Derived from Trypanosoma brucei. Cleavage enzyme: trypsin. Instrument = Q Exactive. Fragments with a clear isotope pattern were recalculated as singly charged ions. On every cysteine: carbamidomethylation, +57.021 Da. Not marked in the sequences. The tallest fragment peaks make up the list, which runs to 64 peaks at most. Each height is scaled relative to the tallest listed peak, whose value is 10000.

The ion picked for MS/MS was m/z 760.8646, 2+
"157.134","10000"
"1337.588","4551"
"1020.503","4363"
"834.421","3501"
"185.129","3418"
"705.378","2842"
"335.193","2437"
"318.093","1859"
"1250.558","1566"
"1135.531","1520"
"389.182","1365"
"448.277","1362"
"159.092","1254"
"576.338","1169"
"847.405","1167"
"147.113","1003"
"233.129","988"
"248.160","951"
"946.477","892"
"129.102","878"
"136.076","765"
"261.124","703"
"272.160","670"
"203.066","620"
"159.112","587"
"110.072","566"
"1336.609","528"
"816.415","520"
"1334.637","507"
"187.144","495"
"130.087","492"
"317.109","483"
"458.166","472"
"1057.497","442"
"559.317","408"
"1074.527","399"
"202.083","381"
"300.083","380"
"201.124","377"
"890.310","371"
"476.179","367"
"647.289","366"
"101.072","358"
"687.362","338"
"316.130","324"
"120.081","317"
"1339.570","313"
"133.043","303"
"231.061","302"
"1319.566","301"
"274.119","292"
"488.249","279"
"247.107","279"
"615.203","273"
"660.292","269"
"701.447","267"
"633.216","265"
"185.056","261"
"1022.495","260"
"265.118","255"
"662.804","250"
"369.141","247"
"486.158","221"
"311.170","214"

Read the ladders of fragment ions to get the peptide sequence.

The 2+ precursor at m/z 760.8646 corresponds to a neutral mass of 1519.715 Da.

Start at 19.018 (water plus a proton) and follow the y series from the C-terminus:
y1 147.113: +128.095 = K
y2 248.160: +101.047 = T
y3 335.193: +87.033 = S
y4 448.277: +113.084 = L/I
y5 576.338: +128.061 = Q
y6 705.378: +129.040 = E
y7 834.421: +129.043 = E
y8 1020.503: +186.082 = W
y9 1135.531: +115.028 = D
y11 1336.609: +201.078 = perhaps N + S (order unknown)
From: last y ion; to: whole peptide (MH+); difference: 184.11 = perhaps A + L/I (order unknown)

Reading from the N-terminal end, the b series starts at a proton (1.007):
b2 185.129: +184.122 = perhaps A + L/I (order unknown)
b3 272.160: +87.031 = S

Joining the ladders at b 272.160 and y 1135.531: 114.04 = N

That gives (184.122 Da)SNDWEEQLSTK; these steps do not settle the rest. L is written for L/I.

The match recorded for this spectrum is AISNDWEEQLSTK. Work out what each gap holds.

The gap of 184.122 is AI, calculated 184.121.
The whole peptide comes to 1519.715 Da, against 1519.715 measured.

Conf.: firm, 99%
Assignments: immonium Q 101.07 | y1-H2O 129.10 | y1-NH3 130.09 | y1 147.11 | a2 157.13 | immonium W 159.09 | b2 185.13 | int IS 201.12 | int SN 202.08 | y2 248.16 | b3 272.16 | int WE 316.13 | int SND 317.11 | y3 335.19 | y4 448.28 | y5 576.34 | y11-NH3++ 660.29 | y6-H2O 687.36 | y6 705.38 | y7-H2O 816.42 | y7 834.42 | y8 1020.50 | y9 1135.53 | y11-NH3 1319.57 | y11 1336.61